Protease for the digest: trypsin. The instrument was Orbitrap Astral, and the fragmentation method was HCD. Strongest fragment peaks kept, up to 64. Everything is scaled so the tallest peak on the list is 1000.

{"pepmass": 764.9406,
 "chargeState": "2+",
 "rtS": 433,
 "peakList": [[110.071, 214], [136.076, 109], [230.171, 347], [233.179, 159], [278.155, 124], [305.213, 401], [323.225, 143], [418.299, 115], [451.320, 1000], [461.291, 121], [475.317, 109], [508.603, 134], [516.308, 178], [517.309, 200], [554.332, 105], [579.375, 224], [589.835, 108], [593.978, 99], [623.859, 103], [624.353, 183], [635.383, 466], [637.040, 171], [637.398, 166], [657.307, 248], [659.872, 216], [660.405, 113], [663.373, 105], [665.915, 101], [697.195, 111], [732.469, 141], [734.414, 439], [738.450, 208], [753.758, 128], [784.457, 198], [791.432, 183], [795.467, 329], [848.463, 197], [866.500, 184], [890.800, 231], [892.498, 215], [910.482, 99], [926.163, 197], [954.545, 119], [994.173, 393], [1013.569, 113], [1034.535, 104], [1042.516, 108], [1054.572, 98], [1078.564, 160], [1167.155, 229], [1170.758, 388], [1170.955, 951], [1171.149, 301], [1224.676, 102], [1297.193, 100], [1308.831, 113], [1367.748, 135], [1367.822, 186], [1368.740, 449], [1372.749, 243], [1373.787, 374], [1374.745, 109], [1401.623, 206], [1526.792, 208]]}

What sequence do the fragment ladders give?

Precursor: m/z 764.9406; charge: 2+; neutral mass: 1527.867 Da.

The y series is read from the C-terminus and starts from water plus a proton (19.018):
y1 451.320: +432.302 = K(+304.21)
y2 637.398: +186.078 = W
y3 738.450: +101.052 = T
y4 795.467: +57.017 = G
y5 866.500: +71.033 = A
y6 1013.569: +147.069 = F
Step from the final y ion to the whole peptide (MH+): 515.30 = possibly N + P, after taking off the terminal +304.21

The b-ion series, read from the N-terminus, with a start of 1.007 (one proton):
b2 516.308: +515.301 = possibly N + P, after taking off the terminal +304.21
b3 663.373: +147.065 = F
b4 734.414: +71.041 = A
b5 791.432: +57.018 = G
b6 892.498: +101.066 = T
b7 1078.564: +186.066 = W
Delta (MH+ - H2O - last b): 432.30 = K(+304.21)

Result: {515.301}FAGTWK(+304.21), incomplete where a mass is shown.

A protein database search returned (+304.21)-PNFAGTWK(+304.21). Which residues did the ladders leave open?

515.301: (+304.21)-PN, 515.303 by calculation
Its calculated mass is 1527.869 Da, and the precursor gives 1527.867.

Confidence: 0.99
Marked peaks:
* 451.320 = y1
* 637.398 = y2
* 738.450 = y3
* 795.467 = y4
* 866.500 = y5
* 1013.569 = y6
* 516.308 = b2
* 663.373 = b3
* 734.414 = b4
* 791.432 = b5
* 892.498 = b6
* 1078.564 = b7
* 635.383 = a3
* 305.213 = tag ion